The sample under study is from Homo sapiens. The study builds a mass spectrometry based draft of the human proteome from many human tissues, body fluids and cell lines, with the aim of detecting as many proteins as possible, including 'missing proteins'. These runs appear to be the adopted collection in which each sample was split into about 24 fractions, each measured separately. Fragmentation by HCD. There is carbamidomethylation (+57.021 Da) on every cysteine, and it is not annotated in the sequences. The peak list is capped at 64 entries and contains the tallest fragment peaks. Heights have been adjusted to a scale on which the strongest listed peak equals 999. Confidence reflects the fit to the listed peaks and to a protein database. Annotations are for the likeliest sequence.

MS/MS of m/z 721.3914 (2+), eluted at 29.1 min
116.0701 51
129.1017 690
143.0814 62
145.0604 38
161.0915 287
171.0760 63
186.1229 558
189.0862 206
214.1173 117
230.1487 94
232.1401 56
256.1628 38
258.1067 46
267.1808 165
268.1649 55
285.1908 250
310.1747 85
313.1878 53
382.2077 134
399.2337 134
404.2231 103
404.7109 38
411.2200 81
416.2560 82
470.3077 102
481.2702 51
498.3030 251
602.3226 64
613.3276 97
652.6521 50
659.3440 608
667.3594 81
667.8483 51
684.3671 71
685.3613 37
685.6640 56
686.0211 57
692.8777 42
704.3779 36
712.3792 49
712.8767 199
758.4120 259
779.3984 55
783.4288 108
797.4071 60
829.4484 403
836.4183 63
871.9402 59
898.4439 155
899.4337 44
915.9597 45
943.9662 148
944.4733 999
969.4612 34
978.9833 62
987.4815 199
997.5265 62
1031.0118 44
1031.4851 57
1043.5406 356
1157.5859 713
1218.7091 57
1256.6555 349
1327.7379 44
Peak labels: 944.4733 (y10), 1157.5859 (y12), 659.3440 (y7), 186.1229 (b2), 829.4484 (y9), 1043.5406 (y11), 1256.6555 (y13), 758.4120 (y8), 498.3030 (b5), 285.1908 (b3), 712.8767 (precursor-NH3++), 267.1808 (b3-H2O), 382.2077 (b4-NH3), 399.2337 (b4), 214.1173 (internal VN), 783.4288 (b8), 470.3077 (a5), 613.3276 (b6), 416.2560 (y4), 684.3671 (b7), 602.3226 (y6), 232.1401 (y2), 268.1649 (b3-NH3), 313.1878 (internal VNV), 481.2702 (b5-NH3), 712.3792 (precursor-H2O++), 258.1067 (internal GEA), 692.8777 (y14++)
Best hit: GKVNVDAVGGEALGR
Match probability: 99%
Share of listed intensity explained: 65% | Protein's organism: Homo sapiens | Precursor neutral mass: 1440.768 Da